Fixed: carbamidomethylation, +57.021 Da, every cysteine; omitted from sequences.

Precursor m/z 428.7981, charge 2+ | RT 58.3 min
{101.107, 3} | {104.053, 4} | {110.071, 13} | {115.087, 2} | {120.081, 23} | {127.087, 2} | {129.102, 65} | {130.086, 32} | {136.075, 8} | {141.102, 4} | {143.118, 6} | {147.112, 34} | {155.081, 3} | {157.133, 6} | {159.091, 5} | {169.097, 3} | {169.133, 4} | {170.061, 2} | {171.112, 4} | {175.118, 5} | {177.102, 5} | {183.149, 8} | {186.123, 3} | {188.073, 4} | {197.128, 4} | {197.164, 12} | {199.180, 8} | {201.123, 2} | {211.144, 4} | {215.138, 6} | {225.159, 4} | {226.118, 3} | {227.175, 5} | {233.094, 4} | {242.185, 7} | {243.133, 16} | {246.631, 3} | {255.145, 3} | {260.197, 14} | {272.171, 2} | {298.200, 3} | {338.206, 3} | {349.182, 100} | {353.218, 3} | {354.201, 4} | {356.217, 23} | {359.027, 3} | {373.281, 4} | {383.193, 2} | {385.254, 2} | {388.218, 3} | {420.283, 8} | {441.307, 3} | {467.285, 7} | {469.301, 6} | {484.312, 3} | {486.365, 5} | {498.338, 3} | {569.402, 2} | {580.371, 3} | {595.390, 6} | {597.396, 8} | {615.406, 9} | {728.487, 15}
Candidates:
  KLEIILK (prob. 50%)
  KLELLLK (prob. 50%)
The I/L forms fit the peaks equally well.
Measured neutral mass: 855.582 Da
Peak assignments under the best match:
m/z 129.102: y1-H2O
m/z 147.112: y1
m/z 130.086: y1-NH3
m/z 356.217: int. LEI
m/z 728.487: y6
m/z 260.197: y2
m/z 615.406: y5
m/z 420.283: parent-NH3²⁺
m/z 597.396: b5
m/z 467.285: b4-NH3
m/z 242.185: b2
m/z 469.301: int. LEII
m/z 486.365: y4
m/z 373.281: y3
m/z 354.201: b3-NH3
m/z 225.159: b2-NH3
m/z 484.312: b4
m/z 338.206: int. LEI-H2O
m/z 101.107: a1
m/z 580.371: b5-NH3
m/z 353.218: b3-H2O
m/z 569.402: a5

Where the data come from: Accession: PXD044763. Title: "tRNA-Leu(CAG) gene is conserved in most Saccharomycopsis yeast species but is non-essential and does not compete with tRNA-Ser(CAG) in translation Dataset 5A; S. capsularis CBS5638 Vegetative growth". Organism: Saccharomycopsis capsularis. Conditions of this sample: strain: CBS5638; material: cells; time: 3 days (vegetative growth); medium: YPD agar. The proteins underwent trypsin digestion. Mass spectrometer Q Exactive, fragmentation HCD.